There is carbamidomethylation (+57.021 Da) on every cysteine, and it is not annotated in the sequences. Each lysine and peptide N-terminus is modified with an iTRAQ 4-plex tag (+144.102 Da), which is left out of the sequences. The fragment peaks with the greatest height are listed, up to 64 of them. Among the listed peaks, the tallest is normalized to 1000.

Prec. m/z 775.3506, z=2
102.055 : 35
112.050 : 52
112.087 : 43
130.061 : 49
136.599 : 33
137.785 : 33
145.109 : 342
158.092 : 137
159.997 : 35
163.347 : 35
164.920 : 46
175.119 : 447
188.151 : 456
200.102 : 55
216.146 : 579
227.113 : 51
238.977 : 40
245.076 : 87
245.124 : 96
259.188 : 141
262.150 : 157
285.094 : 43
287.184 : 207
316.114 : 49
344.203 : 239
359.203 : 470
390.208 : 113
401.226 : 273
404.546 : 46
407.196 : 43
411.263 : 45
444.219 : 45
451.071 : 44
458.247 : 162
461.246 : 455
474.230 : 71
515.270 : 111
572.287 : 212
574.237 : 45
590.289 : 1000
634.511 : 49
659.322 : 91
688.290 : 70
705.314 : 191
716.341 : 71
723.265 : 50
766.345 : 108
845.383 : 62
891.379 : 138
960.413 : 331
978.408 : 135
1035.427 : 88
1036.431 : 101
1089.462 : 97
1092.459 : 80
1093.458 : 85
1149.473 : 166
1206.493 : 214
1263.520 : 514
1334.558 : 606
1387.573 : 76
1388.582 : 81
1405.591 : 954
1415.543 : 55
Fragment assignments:
- 175.119: y1
- 262.150: y2
- 390.208: y3
- 461.246: y4
- 590.289: y5
- 705.314: y6
- 891.379: y8
- 978.408: y9
- 1035.427: y10
- 1092.459: y11
- 1149.473: y12
- 1206.493: y13
- 1263.520: y14
- 1334.558: y15
- 216.146: b1
- 287.184: b2
- 344.203: b3
- 401.226: b4
- 458.247: b5
- 515.270: b6
- 572.287: b7
- 659.322: b8
- 716.341: b9
- 845.383: b10
- 960.413: b11
- 1089.462: b12
- 158.092: y1-NH3
- 245.124: y2-NH3
- 444.219: y4-NH3
- 688.290: y6-NH3
- 188.151: a1
- 259.188: a2
- 766.345: p-H2O 2+
- 200.102: internal AQ
- 245.076: internal ED
- 316.114: internal DEA
- 102.055: Imm-E
- 112.087: Imm-R-NH3
- 145.109: cleaved tag
- 1036.431: y10 isotope
- 1093.458: y11 isotope
Proposed peptides: {"AAGGGGGSGEDEAQSR": 0.99}
PTMs: only the fixed ones; Theoretical neutral mass: 1548.6886 Da; Matched intensity: 78%; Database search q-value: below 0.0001; Measured neutral mass: 1548.687 Da; Residues whose order the peaks leave open: none

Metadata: Source organism: Mus musculus. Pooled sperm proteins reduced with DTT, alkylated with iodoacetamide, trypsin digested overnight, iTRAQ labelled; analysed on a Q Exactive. The proteins underwent trypsin digestion. The data come from Q Exactive.